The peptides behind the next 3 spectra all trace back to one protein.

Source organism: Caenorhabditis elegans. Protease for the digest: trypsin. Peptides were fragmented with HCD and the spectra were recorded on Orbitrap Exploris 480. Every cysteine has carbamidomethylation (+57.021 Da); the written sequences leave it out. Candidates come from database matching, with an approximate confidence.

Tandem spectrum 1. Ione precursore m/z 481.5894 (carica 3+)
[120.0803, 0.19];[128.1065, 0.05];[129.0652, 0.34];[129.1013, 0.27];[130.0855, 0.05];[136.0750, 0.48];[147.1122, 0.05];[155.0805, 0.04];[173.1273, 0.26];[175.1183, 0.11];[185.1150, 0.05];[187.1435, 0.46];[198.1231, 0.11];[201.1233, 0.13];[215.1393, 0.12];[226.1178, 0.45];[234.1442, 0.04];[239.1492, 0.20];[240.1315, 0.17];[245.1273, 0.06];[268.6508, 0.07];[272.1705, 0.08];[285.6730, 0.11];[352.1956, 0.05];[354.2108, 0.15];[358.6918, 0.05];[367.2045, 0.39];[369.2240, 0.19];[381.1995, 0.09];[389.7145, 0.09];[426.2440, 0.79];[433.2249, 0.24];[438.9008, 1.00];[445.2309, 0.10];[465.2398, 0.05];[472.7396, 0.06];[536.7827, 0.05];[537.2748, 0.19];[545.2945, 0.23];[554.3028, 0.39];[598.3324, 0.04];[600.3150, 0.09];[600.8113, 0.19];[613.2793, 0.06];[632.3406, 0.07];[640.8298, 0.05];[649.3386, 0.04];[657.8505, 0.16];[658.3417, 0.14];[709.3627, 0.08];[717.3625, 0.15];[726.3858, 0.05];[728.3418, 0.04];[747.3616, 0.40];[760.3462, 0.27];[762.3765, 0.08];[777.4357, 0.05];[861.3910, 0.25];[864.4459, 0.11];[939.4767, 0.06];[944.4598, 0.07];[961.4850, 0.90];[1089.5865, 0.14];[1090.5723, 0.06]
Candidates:
- GAPQKPFYQGPPR (confidence 99%)
What each peak is: 120.0803 F immonium, 129.0652 b2, 136.0750 Y immonium, 155.0805 int. GP, 175.1183 y1, 185.1150 y3^2, 198.1231 a3, 226.1178 b3, 245.1273 int. PF, 272.1705 y2, 352.1956 y3-NH3, 354.2108 int. PQK, 369.2240 y3, 426.2440 y4, 438.9008 y11^3, 445.2309 b8^2, 465.2398 b5-NH3, 536.7827 y9-NH3^2, 537.2748 y5-NH3, 545.2945 y9^2, 554.3028 y5, 598.3324 int. PQKPF, 600.8113 y10-NH3^2, 649.3386 y11-NH3^2, 657.8505 y11^2, 709.3627 b7-NH3, 717.3625 y6, 726.3858 b7, 944.4598 y8-NH3, 961.4850 y8, 1089.5865 y9

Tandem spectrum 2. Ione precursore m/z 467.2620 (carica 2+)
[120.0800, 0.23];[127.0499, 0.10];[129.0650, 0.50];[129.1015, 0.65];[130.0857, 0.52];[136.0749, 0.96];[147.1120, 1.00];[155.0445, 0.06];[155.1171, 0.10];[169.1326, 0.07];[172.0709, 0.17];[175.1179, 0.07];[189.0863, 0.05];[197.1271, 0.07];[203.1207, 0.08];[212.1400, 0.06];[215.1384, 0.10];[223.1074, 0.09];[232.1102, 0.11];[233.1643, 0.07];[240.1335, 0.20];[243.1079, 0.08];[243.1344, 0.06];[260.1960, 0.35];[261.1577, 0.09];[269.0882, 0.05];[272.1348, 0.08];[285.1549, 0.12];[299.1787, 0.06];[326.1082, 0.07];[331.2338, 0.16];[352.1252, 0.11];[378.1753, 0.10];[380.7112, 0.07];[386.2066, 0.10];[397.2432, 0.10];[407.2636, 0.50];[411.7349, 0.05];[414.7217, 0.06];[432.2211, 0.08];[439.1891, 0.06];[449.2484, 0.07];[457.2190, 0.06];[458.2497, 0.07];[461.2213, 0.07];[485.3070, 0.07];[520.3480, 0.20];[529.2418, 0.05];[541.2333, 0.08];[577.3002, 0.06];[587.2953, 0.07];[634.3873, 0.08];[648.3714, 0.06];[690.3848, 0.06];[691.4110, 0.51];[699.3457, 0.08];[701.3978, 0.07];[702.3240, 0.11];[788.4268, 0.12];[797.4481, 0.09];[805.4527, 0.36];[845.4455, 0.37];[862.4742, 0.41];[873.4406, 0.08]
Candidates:
- AGNGNIFIK (confidence 99%)
What each peak is: 120.0800 F immonium, 129.0650 b2, 129.1015 y1-H2O, 130.0857 y1-NH3, 147.1120 y1, 172.0709 int. GN, 233.1643 int. IF-CO, 243.1079 b3, 260.1960 y2, 261.1577 int. IF, 285.1549 int. GNI, 407.2636 y3, 432.2211 int. GNIF, 458.2497 precursor-H2O^2, 520.3480 y4, 634.3873 y5, 691.4110 y6, 788.4268 y7-NH3, 805.4527 y7, 845.4455 y8-NH3, 862.4742 y8

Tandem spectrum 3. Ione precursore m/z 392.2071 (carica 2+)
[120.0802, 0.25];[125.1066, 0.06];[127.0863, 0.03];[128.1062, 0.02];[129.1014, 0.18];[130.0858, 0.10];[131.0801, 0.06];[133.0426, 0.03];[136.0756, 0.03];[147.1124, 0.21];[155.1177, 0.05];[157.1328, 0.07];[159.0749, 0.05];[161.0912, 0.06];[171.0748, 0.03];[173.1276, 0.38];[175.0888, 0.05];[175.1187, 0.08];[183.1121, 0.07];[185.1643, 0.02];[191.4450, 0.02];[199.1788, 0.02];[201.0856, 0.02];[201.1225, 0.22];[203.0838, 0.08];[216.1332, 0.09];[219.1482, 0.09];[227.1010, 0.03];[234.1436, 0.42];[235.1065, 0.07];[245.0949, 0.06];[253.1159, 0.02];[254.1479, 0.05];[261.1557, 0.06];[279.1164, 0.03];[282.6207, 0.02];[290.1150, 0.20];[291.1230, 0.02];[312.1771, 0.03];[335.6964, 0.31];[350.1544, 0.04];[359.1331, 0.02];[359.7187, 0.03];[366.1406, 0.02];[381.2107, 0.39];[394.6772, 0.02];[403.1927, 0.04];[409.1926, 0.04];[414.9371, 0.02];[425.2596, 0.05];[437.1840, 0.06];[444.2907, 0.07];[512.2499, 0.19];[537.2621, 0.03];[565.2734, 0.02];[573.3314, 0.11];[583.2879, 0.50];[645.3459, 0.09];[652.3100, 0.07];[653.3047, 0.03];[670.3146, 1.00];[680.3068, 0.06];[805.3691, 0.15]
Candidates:
- LSAMFSK (confidence 99%)
What each peak is: 120.0802 F immonium, 129.1014 y1-H2O, 130.0858 y1-NH3, 131.0801 int. SA-CO, 147.1124 y1, 159.0749 int. SA, 173.1276 a2, 175.0888 int. AM-CO, 183.1121 b2-H2O, 201.1225 b2, 203.0838 int. AM, 216.1332 y2-H2O, 234.1436 y2, 235.1065 int. FS, 254.1479 b3-H2O, 279.1164 int. MF, 290.1150 int. SAM, 350.1544 int. AMF, 381.2107 y3, 437.1840 int. SAMF, 512.2499 y4, 565.2734 y5-H2O, 583.2879 y5, 652.3100 y6-H2O, 670.3146 y6

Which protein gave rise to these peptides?
Polyadenylate-binding protein (pab-2, Q19579).

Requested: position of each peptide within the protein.
AGNGNIFIK (142-150), LSAMFSK (254-260), GAPQKPFYQGPPR (559-571).

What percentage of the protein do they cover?
Covered: 29 of 692 residues = 4%.